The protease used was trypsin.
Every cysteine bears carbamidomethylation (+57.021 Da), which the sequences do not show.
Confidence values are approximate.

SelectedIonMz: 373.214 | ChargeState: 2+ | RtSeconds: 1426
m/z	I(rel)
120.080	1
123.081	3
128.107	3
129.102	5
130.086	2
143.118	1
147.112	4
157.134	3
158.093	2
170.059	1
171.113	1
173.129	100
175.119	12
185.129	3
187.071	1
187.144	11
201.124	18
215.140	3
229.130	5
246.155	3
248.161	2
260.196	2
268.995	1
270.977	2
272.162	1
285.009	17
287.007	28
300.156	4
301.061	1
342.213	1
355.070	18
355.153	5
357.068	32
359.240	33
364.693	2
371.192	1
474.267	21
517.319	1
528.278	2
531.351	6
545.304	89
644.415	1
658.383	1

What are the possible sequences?
SLADIAR
Estimated confidence: 0.99

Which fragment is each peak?
175.119 (y1), 246.155 (y2), 359.240 (y3), 474.267 (y4), 545.304 (y5), 658.383 (y6), 201.124 (b2), 272.162 (b3), 158.093 (y1-NH3), 229.130 (y2-NH3), 342.213 (y3-NH3), 528.278 (y5-NH3), 173.129 (a2), 157.134 (internal LA-CO), 185.129 (internal LA), 187.071 (internal AD), 300.156 (internal LAD), 371.192 (internal ADIA)

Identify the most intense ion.
m/z 173.129 represents a2, namely the first 2 residues (SL), charge 1+, minus CO.

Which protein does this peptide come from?
Proteasome subunit alpha type-3 (PSMA3, P25788), residues 87 to 93.

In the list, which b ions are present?
b2 and b3.

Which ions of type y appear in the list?
y1, y2, y3, y4, y5 and y6.